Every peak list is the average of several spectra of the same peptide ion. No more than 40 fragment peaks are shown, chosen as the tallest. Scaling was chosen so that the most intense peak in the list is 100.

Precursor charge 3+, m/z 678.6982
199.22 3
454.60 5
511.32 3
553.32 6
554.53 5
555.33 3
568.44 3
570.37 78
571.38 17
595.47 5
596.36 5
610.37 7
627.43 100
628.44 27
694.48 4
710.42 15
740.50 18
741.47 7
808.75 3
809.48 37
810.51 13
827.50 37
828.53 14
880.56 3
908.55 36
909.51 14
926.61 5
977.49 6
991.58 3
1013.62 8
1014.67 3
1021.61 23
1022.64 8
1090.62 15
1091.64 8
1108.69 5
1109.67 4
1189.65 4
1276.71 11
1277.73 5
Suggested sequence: VDMIHNVVISVSIGPPNSR
Match probability: 99%
Mods: none
Molecular formula: C88H148N26O27S
Backbone bonds with an ion: 9 of 18
Labelled peaks: y5 at 570.37; y6 at 627.43; y7 at 740.50; y8 at 827.50; y9 at 926.61; y10 at 1013.62; b6 at 710.42; b7 at 809.48; b8 at 908.55; b9 at 1021.61; b9^2+ at 511.32; b10 at 1108.69; y5-NH3 at 553.32; y6-NH3 at 610.37; b10-H2O at 1090.62; b11-H2O at 1189.65; b11-H2O^2+ at 595.47; b12-H2O at 1276.71; a5 at 568.44; a8 at 880.56; y5 isotope at 571.38; y6 isotope at 628.44; y7 isotope at 741.47; y8 isotope at 828.53; b8 isotope at 909.51; y10 isotope at 1014.67; b9 isotope at 1022.64

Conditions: Source organism: Zea mays. The peptide ions were fragmented by HCD. Fragments were measured at unit resolution, so match them within 0.5 m/z.